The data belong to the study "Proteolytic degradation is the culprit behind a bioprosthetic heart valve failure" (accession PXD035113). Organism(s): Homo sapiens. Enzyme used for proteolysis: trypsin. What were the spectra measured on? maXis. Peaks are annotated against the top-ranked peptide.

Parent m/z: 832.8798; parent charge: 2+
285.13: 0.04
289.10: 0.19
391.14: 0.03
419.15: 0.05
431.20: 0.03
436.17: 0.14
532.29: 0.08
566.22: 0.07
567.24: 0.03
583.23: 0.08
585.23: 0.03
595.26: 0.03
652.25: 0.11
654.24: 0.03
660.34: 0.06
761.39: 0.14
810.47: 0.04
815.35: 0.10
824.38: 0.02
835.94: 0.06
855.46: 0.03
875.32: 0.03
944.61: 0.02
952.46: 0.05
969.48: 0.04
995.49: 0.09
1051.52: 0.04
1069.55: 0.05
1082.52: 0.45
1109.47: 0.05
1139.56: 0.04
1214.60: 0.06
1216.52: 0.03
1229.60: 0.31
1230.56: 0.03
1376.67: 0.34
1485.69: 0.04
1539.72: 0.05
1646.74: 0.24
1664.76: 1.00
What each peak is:
  285.13 internal FH
  289.10 b2
  436.17 b3
  532.29 y4
  566.22 b4-NH3
  583.23 b4
  652.25 b5-H2O
  660.34 y5
  761.39 y6
  824.38 p-NH3(2+)
  995.49 y8
  1082.52 y9
  1216.52 b10-H2O
  1229.60 y10
  1376.67 y11
  1664.76 p
First choice: C(cam)QFFSYATQTFHK - 99%
Bonds covered: 7 of 12
Precursor neutral mass: 1663.745 Da
Stretches of unproven order: C1-Q2, Y6-A7, T10-K13